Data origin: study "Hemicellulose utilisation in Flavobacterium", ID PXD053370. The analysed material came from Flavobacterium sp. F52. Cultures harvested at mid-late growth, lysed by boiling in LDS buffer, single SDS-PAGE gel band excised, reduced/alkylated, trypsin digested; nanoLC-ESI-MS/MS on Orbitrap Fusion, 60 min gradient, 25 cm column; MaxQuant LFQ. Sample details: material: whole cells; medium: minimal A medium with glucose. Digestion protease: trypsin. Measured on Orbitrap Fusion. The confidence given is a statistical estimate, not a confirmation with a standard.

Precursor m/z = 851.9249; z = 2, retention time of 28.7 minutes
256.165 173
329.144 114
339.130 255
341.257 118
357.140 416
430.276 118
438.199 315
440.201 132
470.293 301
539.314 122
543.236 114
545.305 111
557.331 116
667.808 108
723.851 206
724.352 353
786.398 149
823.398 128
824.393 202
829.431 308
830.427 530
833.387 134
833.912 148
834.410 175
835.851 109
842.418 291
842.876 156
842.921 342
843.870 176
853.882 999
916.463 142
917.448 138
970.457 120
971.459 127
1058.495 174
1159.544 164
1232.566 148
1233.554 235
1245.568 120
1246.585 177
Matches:
1. VGVLTSGGDSPGMN[Deamidated]AAIR (90%)
Modifications: deamidation on N14
Precursor error: -0.2 ppm
Bond coverage: 8 of 17
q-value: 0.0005
Source protein: ATP-dependent 6-phosphofructokinase (pfkA, A0A1G5HEW4)
Residues: 8-25
Precursor neutral mass: 1701.835 Da
Order not fixed by the main ion series: V1-V3, G7-D9, P11-M13, A15-R18
Fragment matches:
- y4, 430.276
- y5 +N[Deamidated], 545.305
- y8 +PGM, 830.427
- y9 +S, 917.448
- y13, 1233.554
- y14 2+ +T, 667.808
- y15 2+ +L, 724.352
- b3 +VGV, 256.165
- b5 +LT, 470.293
- b6 +S, 557.331
- b9 +GGD, 786.398
- b6-H2O, 539.314
- parent-H2O 2+, 842.921
- int GDSP, 357.140